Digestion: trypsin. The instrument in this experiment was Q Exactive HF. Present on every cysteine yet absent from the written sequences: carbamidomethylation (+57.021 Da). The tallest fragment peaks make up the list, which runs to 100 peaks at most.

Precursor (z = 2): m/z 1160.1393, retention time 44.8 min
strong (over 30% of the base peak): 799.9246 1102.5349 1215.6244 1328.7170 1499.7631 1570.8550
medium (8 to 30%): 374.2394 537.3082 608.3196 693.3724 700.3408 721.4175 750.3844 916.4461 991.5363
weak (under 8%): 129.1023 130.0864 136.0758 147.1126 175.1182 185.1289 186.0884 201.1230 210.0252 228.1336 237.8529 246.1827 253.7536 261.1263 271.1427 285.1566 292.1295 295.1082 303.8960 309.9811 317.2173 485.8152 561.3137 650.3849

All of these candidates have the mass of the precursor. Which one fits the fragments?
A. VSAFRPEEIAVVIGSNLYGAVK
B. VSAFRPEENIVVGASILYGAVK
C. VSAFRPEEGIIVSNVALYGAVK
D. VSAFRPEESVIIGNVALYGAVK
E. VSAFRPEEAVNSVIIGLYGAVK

Answer: D
b and y ions that find a matching peak: 8 for A, 8 for B, 13 for C, 17 for D and 10 for E.

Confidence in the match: 99%
Marked peaks: 147.1126: y1 | 246.1827: y2 | 317.2173: y3 | 374.2394: y4 | 537.3082: y5 | 650.3849: y6 | 721.4175: y7 | 561.3137: b5 | 916.4461: b8 | 1102.5349: b10 | 1215.6244: b11 | 608.3196: b11++ | 1328.7170: b12 | 693.3724: b13++ | 1499.7631: b14 | 750.3844: b14++ | 799.9246: b15++ | 129.1023: y1-H2O | 130.0864: y1-NH3 | 185.1289: int(AL) | 228.1336: int(GAV) | 285.1566: int(IGN) | 292.1295: int(YGA) | 136.0758: immonium Y